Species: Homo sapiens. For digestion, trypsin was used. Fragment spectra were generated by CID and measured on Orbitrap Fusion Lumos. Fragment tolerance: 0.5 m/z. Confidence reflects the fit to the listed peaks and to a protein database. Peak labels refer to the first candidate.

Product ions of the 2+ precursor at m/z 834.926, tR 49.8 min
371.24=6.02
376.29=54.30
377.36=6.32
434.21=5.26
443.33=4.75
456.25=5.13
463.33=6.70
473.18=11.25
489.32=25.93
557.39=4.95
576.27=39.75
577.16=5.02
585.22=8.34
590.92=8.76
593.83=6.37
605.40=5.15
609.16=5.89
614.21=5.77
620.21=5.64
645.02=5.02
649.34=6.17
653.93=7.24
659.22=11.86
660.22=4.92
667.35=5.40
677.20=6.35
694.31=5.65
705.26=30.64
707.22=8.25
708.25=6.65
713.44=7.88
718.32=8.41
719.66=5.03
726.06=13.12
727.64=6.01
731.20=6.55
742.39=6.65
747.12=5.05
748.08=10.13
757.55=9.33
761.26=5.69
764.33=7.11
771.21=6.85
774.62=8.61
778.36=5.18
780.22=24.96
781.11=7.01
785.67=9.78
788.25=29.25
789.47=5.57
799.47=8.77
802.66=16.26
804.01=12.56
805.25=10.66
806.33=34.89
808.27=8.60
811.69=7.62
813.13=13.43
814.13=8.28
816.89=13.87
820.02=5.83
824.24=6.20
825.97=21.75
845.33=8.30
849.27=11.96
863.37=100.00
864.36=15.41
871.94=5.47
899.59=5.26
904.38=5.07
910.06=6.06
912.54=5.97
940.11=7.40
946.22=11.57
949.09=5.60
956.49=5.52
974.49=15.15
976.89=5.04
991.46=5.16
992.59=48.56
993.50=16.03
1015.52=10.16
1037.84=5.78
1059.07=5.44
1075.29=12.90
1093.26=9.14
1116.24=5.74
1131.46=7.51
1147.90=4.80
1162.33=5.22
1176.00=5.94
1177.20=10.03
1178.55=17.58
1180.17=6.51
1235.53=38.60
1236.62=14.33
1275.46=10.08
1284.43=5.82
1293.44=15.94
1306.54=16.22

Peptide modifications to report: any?
Yes (a TMT 6/10/11-plex tag on K14).

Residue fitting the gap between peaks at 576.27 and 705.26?
With a residue mass of 129.04, glutamate (E) matches the gap of 128.99.

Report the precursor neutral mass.
Neutral mass = 2 × (m/z − 1.00728) = 1667.837 Da.

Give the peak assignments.
  376.29 y1
  489.32 y2
  576.27 y3
  705.26 y4
  806.33 y5
  863.37 y6
  992.59 y7
  1178.55 y8
  1235.53 y9
  1306.54 y10
  761.26 y13 2+
  434.21 b5
  677.20 b7
  1093.26 b11
  1293.44 b13
  473.18 b6-H2O
  659.22 b7-H2O
  788.25 b8-H2O
  946.22 b10-H2O
  1075.29 b11-H2O
  1162.33 b12-H2O
  1275.46 b13-H2O
  845.33 b9-H2O or y6-H2O
  825.97 parent-H2O 2+
  377.36 y1 isotope
  577.16 y3 isotope
  660.22 b7-H2O isotope
  864.36 y6 isotope
  993.50 y7 isotope
  1236.62 y9 isotope

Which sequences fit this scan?
FAGSAGWEGTESLK[+229.1629] (confidence 0.99)